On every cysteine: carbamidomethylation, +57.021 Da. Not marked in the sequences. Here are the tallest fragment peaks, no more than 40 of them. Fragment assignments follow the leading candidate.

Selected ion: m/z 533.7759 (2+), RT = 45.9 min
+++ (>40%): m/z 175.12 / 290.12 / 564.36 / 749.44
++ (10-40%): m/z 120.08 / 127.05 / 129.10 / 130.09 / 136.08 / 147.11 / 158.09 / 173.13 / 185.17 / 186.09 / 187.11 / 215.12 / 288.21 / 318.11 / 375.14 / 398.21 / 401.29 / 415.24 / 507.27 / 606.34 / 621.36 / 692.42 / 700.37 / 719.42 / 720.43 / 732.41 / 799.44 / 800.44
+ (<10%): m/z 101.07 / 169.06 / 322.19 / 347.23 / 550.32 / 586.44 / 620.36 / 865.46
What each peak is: 290.12 (a3); 564.36 (y4); 175.12 (y1); 749.44 (y6); 288.21 (y2); 136.08 (imm Y); 401.29 (y3); 732.41 (y6-NH3); 318.11 (b3); 692.42 (y5); 186.09 (int(GQ)); 158.09 (y1-NH3); 127.05 (a2); 375.14 (b4); 101.07 (imm Q)
Potential peptides:
#1 N[Ammonia-loss]GYGQYLLR	0.70
#2 other	0.30
Measured neutral mass: 1065.537 Da

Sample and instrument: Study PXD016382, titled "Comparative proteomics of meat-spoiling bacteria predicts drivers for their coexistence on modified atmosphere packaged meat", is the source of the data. Sample conditions: material: bacterial cells; medium: meat simulation medium; time: exponential growth phase. The peptides come from proteins digested with trypsin. For these measurements the instrument was Q Exactive HF-X and fragmentation was done by HCD.